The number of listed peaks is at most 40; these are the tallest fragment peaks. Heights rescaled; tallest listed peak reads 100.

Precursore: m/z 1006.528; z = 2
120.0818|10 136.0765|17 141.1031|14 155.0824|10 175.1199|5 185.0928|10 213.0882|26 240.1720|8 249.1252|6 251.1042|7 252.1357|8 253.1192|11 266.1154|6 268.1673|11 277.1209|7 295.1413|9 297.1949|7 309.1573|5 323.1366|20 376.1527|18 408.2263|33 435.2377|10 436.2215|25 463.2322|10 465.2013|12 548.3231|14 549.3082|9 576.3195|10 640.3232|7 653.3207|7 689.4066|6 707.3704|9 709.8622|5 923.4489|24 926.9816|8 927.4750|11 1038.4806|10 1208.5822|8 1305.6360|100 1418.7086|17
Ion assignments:
* 175.1199 = y1
* 549.3082 = y5
* 707.3704 = y7
* 923.4489 = y9
* 1038.4806 = y10
* 1208.5822 = y12
* 1305.6360 = y13
* 653.3207 = y13^2
* 1418.7086 = y14
* 709.8622 = y14^2
* 926.9816 = y19-H2O^2
* 927.4750 = y19-NH3^2
* 252.1357 = b2-H2O
* 253.1192 = b2-NH3
* 309.1573 = b3-H2O
* 463.2322 = b5-H2O
* 576.3195 = b6-H2O
* 689.4066 = b7-H2O
* 155.0824 = int GP
* 268.1673 = int PGI
Candidate: (ac)-VQGPGILPGLDSESASSSIR (fairly high, 90%)
Elemental formula: C85H142N24O32
Monoisotopic mass: 2011.0222 Da
Matched intensity: 51%
Bond coverage: 8 of 19
Residues the ladder does not order: V1-I6, G9-L10, S12-E13, S14-A15, S16-I19

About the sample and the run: The biological source of the sample is Homo sapiens. The peptides come from proteins digested with trypsin. Peptide fragmentation: HCD.